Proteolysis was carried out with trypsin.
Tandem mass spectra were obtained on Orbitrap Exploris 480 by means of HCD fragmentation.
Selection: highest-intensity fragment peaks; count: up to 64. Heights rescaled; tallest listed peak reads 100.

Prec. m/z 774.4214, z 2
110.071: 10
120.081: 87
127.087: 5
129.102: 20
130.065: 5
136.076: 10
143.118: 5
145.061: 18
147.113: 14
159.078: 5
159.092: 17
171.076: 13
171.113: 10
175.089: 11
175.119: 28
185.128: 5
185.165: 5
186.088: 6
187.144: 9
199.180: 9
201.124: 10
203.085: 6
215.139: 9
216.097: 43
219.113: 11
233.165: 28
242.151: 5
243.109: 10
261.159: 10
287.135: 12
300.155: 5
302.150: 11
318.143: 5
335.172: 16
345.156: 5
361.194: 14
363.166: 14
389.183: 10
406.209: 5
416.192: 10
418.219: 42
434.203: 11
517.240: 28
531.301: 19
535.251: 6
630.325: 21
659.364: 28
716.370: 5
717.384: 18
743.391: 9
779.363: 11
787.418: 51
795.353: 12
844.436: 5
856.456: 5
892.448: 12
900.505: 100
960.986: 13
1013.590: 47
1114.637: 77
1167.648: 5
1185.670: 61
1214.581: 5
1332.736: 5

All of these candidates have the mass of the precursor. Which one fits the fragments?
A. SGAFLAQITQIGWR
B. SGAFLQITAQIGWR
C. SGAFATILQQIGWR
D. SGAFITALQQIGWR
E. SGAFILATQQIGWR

Answer: C, SGAFATILQQIGWR.

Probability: 0.99
Assignments:
F immonium	120.081
IG-CO internal	143.118
b2	145.061
W immonium	159.092
IG internal	171.113
y1	175.119
TI-CO internal	187.144
TI internal	215.139
b3	216.097
AF internal	219.113
LQ internal	242.151
a4	335.172
b4-H2O	345.156
y2	361.194
b4	363.166
a5	406.209
b5-H2O	416.192
y3	418.219
b5	434.203
b6-H2O	517.240
y4	531.301
b6	535.251
b7-H2O	630.325
y5	659.364
y6	787.418
y7	900.505
y8	1013.590
y9	1114.637
y10	1185.670
y11	1332.736